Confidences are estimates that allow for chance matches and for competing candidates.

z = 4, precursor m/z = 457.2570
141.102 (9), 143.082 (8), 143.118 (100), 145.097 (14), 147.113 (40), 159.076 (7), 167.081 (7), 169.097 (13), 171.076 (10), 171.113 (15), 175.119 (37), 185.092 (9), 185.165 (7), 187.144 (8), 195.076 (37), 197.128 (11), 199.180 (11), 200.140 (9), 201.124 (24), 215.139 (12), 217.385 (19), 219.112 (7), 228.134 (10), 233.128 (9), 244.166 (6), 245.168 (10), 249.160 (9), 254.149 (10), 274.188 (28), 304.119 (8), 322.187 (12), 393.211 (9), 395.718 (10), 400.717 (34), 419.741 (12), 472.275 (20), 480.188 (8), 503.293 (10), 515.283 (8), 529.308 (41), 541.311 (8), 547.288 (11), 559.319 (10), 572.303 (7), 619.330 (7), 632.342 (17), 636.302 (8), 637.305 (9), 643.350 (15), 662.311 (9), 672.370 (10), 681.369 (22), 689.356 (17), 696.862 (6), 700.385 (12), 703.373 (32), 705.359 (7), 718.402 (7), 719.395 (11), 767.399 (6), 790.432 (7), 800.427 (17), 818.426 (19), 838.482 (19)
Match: GILQRPGEHPSLHGTVK
Match confidence: 90%
Other candidates: none in contention
Molecular formula: C80H132N26O23; Share of listed intensity explained: 26%; Bond coverage: 4 of 16; Protein: Dystonin (DST, A0AAA9SCC2); Protein positions: 4773-4789; Observed mass: 1824.999 Da; Residues whose order the peaks leave open: G1-I2, L3-H9, P10-L12, H13-V16
Assigned peaks: 143.118 is a2, 147.113 is y1, 171.113 is b2, 419.741 is y8^2+, 541.311 is y5, 572.303 is y11-H2O^2+, 643.350 is b12^2+, 703.373 is b13-NH3^2+, 838.482 is y8

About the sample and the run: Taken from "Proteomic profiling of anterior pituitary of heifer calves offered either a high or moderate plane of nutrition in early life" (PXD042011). The sample originates from Bos taurus. Proteolysis: trypsin. Spectra were recorded on Q Exactive HF using HCD fragmentation.